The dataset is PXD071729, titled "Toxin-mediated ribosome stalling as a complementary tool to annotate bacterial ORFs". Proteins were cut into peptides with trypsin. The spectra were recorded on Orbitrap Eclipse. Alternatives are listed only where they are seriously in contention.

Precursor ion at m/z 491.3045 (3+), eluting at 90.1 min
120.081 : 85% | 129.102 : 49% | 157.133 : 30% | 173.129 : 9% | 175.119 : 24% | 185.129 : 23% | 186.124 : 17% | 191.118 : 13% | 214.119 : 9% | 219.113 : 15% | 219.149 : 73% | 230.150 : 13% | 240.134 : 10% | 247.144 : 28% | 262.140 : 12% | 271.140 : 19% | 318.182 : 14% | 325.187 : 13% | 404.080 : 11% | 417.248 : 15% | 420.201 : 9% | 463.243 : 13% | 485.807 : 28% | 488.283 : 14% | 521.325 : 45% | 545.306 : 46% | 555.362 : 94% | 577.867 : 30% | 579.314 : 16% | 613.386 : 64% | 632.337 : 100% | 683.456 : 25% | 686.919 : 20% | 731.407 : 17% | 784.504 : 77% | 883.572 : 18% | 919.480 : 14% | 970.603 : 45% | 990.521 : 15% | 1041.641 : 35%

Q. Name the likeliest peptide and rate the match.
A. VFALASVTKPLVAR
How sure: 99%
Lower-ranked matches: none close

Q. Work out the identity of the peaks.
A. y1 at 175.119 | y5 at 555.362 | y6 at 683.456 | y7 at 784.504 | y8 at 883.572 | y9 at 970.603 | y9(2+) at 485.807 | y10 at 1041.641 | y10(2+) at 521.325 | y11(2+) at 577.867 | y12(2+) at 613.386 | y13(2+) at 686.919 | b2 at 247.144 | b3 at 318.182 | a2 at 219.149 | int. AL-CO at 157.133 | int. AL at 185.129 | int. FA-CO at 191.118 | int. FA at 219.113 | int. TK at 230.150 | F immonium at 120.081
Probably mixed in: GVNVLASTVSGAIER (3+, m/z 491.61): b3 at 271.140 | y3 at 417.248 | y4 at 488.283 | y5 at 545.306 | y6 at 632.337 | y7 at 731.407 | y9 at 919.480 | y10 at 990.521